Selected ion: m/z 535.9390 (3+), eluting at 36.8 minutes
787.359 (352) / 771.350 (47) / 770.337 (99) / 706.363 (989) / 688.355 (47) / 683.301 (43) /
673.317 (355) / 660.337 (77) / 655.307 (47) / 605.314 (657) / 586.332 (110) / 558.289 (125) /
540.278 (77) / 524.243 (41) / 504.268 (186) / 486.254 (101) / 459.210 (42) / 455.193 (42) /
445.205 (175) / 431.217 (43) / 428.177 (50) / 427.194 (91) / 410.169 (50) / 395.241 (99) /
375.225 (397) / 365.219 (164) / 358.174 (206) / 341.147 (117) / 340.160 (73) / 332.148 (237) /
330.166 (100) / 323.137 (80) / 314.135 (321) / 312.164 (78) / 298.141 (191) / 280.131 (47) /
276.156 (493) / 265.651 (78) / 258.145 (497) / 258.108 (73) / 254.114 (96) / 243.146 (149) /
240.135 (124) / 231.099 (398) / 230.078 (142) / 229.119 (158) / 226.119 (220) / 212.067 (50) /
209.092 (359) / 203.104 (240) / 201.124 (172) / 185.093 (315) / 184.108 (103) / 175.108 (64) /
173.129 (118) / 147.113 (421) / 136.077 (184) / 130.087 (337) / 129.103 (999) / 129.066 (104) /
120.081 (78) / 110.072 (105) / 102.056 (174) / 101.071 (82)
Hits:
  NKDSIDNLTTEVEK: 99%
Elemental formula: C66H112N18O28
Precursor error: +3.6 ppm
Matched intensity: 80%
Neutral mass: 1604.795 Da
Ions assigned: 147.113 y1 +K | 276.156 y2 +E | 375.225 y3 +V | 504.268 y4 +E | 605.314 y5 +T | 706.363 y6 +T | 243.146 b2 +NK | 358.174 b3 +D | 445.205 b4 +S | 558.289 b5 +I | 673.317 b6 +D | 787.359 b7 +N | 129.103 y1-H2O | 130.087 y1-NH3 | 258.145 y2-H2O | 486.254 y4-H2O | 688.355 y6-H2O | 226.119 b2-NH3 | 340.160 b3-H2O | 341.147 b3-NH3 | 427.194 b4-H2O | 428.177 b4-NH3 | 540.278 b5-H2O | 655.307 b6-H2O | 770.337 b7-NH3 | 173.129 internal-SI-CO | 175.108 internal-TT-CO | 185.093 internal-TT-H2O | 201.124 internal-SI | 203.104 internal-TT | 229.119 internal-ID | 230.078 internal-DN | 231.099 internal-TE | 314.135 internal-TTE-H2O | 330.166 internal-TEV | 332.148 internal-TTE | 431.217 internal-TTEV | 459.210 internal-TEVE | 102.056 E immonium

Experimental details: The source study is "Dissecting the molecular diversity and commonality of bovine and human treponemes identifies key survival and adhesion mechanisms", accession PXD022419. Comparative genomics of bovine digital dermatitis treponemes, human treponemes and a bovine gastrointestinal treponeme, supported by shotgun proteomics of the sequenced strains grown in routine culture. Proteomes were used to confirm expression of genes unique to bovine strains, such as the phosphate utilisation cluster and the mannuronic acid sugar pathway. Sample conditions: material: cell pellet. Proteins were cut into peptides with trypsin. Run on Q Exactive.